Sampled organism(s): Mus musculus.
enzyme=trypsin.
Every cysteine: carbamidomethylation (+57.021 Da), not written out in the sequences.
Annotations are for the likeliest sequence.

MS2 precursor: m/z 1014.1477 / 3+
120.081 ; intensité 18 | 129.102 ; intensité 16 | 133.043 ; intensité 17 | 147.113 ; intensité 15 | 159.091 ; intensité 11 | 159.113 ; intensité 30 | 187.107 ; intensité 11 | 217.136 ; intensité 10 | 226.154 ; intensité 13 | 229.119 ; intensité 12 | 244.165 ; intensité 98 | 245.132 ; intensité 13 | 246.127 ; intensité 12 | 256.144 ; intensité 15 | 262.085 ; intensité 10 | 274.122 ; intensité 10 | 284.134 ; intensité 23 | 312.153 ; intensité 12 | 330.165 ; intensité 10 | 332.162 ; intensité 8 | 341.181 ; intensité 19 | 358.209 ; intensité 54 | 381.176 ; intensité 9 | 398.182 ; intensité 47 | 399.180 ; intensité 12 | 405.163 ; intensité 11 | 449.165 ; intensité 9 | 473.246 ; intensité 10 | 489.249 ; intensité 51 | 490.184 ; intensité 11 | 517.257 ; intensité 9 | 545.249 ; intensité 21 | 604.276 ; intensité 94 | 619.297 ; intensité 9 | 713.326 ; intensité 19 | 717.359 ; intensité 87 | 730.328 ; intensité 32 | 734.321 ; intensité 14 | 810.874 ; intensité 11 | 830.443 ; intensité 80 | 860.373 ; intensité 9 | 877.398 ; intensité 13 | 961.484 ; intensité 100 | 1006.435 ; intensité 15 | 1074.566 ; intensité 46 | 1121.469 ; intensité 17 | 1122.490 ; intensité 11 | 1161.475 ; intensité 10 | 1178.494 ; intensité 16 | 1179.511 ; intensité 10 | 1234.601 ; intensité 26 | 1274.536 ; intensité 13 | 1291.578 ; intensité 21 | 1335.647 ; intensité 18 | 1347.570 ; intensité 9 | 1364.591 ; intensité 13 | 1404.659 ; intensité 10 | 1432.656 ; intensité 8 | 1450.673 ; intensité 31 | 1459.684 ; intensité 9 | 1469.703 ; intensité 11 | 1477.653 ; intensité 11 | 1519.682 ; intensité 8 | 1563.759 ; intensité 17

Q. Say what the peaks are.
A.
961.484  y8
244.165  y2
604.276  y5
717.359  y6
830.443  y7
358.209  y3
489.249  y4
398.182  int. PWN
1074.566  y9
730.328  int. PWNFGQ
1450.673  y12
159.113  a2
1234.601  y10
545.249  int. PWNF
341.181  y3-NH3
1335.647  y11
120.081  F immonium
133.043  C(cam) immonium
1563.759  y13
129.102  y1-H2O
147.113  y1
245.132  int. LM
1364.591  b12
226.154  y2-H2O
229.119  int. LD
246.127  int. CL-CO
312.153  int. LDT-H2O
159.091  W immonium
405.163  int. CLM
187.107  b2
217.136  int. LM-CO
330.165  int. LDT
274.122  int. CL
262.085  int. TC
473.246  int. MLLD
1347.570  b12-NH3
449.165  int. FEDG
1432.656  y12-H2O

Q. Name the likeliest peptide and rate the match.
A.
1. SVPWNFGQFEDGILDTCLMLLDMNPK - 0.99

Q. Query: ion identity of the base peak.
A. The identity of the m/z 961.484 peak is y8: the last 8 residues (MLLDMNPK), charge 1+.

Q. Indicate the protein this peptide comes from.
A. Protein-glutamine gamma-glutamyltransferase 2 (Tgm2, P21981), residues 177 to 202.